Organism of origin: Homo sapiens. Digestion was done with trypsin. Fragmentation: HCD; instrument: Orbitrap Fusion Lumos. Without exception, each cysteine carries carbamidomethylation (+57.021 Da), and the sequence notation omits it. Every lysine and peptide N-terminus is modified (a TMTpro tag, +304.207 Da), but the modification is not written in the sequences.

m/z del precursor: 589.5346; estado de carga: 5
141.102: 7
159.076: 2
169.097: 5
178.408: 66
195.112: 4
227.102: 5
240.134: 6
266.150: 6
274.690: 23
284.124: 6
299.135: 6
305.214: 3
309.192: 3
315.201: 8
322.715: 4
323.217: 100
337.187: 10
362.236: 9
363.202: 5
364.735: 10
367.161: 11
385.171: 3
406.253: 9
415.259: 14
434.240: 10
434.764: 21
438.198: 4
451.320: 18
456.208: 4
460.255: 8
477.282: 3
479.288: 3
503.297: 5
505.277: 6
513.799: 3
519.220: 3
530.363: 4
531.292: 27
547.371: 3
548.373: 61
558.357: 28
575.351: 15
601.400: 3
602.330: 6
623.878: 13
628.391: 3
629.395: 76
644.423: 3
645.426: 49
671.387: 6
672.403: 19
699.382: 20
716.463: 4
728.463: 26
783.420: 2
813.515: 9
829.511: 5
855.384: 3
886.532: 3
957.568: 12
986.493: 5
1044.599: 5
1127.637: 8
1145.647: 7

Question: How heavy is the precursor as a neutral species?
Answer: The calculation (m/z − 1.00728) × 5 returns 2942.637 Da.

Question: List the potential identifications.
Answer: GPVAVTGASTPEGTAPPPPAAPAPPK, high

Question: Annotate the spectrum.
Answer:
y3++	323.217
b4	629.395
y2	548.373
y3	645.426
b3	558.357
int(PPPPAA)	531.292
b5	728.463
y2++	274.690
y11++	672.403
y1	451.320
y9++	575.351
y10++	623.878
b8	957.568
int(PPAA)	337.187
int(PPPAA)	434.240
b1	362.236
y5	813.515
int(PPPPA)	460.255
b10-H2O	1127.637
b10	1145.647
int(AP-CO)	141.102
int(PAA)	240.134
int(APP)	266.150
int(PEG)	284.124
int(PPAAPA)	505.277
int(APPP)	363.202
b6	829.511
int(AP)	169.097
int(PE)	227.102
b9	1044.599
int(PP)	195.112
a3	530.363
int(PEGTA)	456.208
y4	716.463
int(TPEG)	385.171
a4	601.400
b7	886.532
intact tag	305.214
int(TG)	159.076

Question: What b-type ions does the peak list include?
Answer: b1, b3, b4, b5, b6, b7, b8, b9 and b10.

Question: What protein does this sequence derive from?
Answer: Nonsense-mediated mRNA decay factor SMG9 (SMG9, Q9H0W8), residues 109 to 134.